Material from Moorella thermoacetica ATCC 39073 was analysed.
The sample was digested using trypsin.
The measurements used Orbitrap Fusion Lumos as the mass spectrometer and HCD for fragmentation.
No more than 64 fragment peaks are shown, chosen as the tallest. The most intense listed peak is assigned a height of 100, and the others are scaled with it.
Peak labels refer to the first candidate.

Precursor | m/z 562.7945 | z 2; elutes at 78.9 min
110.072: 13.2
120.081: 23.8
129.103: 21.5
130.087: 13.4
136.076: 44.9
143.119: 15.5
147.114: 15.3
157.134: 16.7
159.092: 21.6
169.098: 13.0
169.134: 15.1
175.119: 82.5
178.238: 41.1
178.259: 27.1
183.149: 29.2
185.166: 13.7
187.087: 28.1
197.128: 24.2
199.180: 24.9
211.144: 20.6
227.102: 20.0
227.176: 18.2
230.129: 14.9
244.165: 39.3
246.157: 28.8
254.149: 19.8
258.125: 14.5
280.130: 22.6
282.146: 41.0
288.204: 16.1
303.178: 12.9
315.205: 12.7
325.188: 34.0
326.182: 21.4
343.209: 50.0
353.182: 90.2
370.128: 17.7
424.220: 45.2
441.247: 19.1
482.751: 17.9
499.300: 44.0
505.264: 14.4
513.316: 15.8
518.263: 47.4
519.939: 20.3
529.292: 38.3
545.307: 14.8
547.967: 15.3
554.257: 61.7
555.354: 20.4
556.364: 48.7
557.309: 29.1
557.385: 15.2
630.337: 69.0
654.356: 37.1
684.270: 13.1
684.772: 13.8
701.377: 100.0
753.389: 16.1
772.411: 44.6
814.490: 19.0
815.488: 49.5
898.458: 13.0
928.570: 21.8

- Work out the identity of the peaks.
  175.119 (y1 +R) | 246.157 (y2 +A) | 343.209 (y3 +P) | 529.292 (y4 +W) | 630.337 (y5 +T) | 701.377 (y6 +A) | 772.411 (y7 +A) | 282.146 (b3 +[-17.0265]-QGL) | 353.182 (b4 +A) | 424.220 (b5 +A) | 326.182 (y3-NH3) | 254.149 (a3) | 325.188 (a4) | 159.092 (Imm-W)

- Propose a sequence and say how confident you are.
  [-17.0265]-QGLAAATWPAR (confidence 0.99)